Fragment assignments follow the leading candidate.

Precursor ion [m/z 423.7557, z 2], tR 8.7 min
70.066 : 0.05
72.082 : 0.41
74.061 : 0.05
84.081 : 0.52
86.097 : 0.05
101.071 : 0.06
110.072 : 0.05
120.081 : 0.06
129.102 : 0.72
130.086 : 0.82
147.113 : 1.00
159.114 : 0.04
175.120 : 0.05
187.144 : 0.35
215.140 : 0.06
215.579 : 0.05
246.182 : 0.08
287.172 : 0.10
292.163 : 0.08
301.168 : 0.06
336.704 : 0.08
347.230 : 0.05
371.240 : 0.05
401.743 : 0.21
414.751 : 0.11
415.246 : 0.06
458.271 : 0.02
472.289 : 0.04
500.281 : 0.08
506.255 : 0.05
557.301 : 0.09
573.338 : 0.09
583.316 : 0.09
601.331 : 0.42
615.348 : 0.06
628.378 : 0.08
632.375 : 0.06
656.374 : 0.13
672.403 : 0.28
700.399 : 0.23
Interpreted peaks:
147.113 → y1
246.182 → y2
347.230 → y3
632.375 → y5
215.140 → b2
371.240 → b3
500.281 → b4
601.331 → b5
301.168 → b5++
700.399 → b6
129.102 → y1-H2O
130.086 → y1-NH3
615.348 → y5-NH3
583.316 → b5-H2O
292.163 → b5-H2O++
74.061 → a1
187.144 → a2
472.289 → a4
573.338 → a5
672.403 → a6
414.751 → precursor-H2O++
415.246 → precursor-NH3++
72.082 → imm V
84.081 → imm K-NH3
86.097 → imm L/I
Ranking:
#1 TIRETVK	0.99
Modified residues: none
Intensity explained: 84%
Cleavages seen: 5 of 6
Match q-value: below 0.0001
Order not fixed by the main ion series: T1-I2

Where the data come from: The material is from Frankia alni ACN14a. Sample conditions: strain: ACN14a. Protein cleavage by trypsin. Run on Q Exactive.